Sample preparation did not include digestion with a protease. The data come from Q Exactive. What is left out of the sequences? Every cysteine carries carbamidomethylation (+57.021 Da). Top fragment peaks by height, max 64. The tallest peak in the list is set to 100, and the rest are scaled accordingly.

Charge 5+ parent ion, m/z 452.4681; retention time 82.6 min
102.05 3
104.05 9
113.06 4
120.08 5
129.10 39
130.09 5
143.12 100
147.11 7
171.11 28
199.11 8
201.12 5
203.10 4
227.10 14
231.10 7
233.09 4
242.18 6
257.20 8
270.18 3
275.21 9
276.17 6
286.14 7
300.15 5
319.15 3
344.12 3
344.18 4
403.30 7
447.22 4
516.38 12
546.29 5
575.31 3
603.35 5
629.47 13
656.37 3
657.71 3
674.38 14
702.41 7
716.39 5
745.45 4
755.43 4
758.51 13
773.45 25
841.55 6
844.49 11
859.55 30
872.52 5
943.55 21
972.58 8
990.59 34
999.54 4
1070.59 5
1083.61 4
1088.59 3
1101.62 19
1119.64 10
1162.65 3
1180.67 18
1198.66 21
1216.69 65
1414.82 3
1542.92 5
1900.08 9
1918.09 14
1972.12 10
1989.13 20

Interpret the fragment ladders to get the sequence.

The precursor has m/z 452.4681 and charge 5+, which gives a neutral mass of 2257.304 Da.

y ions read from the C-terminal end; the starting point is water plus a proton (19.018):
y1 147.11: +128.09 = K
y2 275.21: +128.10 = K
y3 403.30: +128.09 = K
y4 516.38: +113.08 = L/I
y5 629.47: +113.09 = L/I
y6 758.51: +129.04 = E
y7 859.55: +101.04 = T
y8 990.59: +131.04 = M
y9 1119.64: +129.05 = E
y10 1216.69: +97.05 = P
y12 1414.82: +198.13 = a gap consistent with V + V
y13 1542.92: +128.10 = K
y? 1918.09: +375.17 = residues not identified by this step
y? 1989.13: +71.04 = A
The gap from the last y ion to the whole peptide (MH+) is 269.18, which corresponds to a gap that could be L/I + R

From a start of one proton (1.007), the b ions read from the N-terminal end:
b2 171.11: +170.10 = a gap that could be A + V, or G + L/I
b3 270.18: +99.07 = V
b? 716.39: +446.21 = residues not identified by this step
b? 844.49: +128.10 = K
b? 943.55: +99.06 = V

The complement of y 1216.69 lies 99.08 from b 943.55: V

Combined: {170.10}VA{375.17}KVVPEMTELLKKK. These steps give only the mass of each gap. L stands for leucine or isoleucine, which have the same mass.

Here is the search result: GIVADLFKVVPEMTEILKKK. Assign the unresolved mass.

Gap 170.10 -> GI (170.106)
Gap 375.17 -> DLF (375.179)
Peptide mass: 2257.312 Da (calculated).

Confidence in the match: 99%
Identified fragments: a2 143.12, y10 1216.69, y1-18 129.10, y8 990.59, y7 859.55, b2 171.11, b9 943.55, y17 1989.13, y9-18 1101.62, PE internal 227.10, y16 1918.09, y5 629.47, y6 758.51, y4 516.38, b8 844.49, y9 1119.64, immonium M 104.05, y2 275.21, y16-18 1900.08, y2-18 257.20, y8-18 972.58, PE-28 internal 199.11, y1 147.11, TE internal 231.10, VAD internal 286.14, y3 403.30, FK internal 276.17, a3 242.18, y7-18 841.55, b7 716.39, immonium F 120.08, y1-17 130.09, ADL internal 300.15, y13 1542.92, TEI internal 344.18, ADLF internal 447.22, TE-28 internal 203.10, MT internal 233.09, b3 270.18, y12 1414.82, immonium E 102.05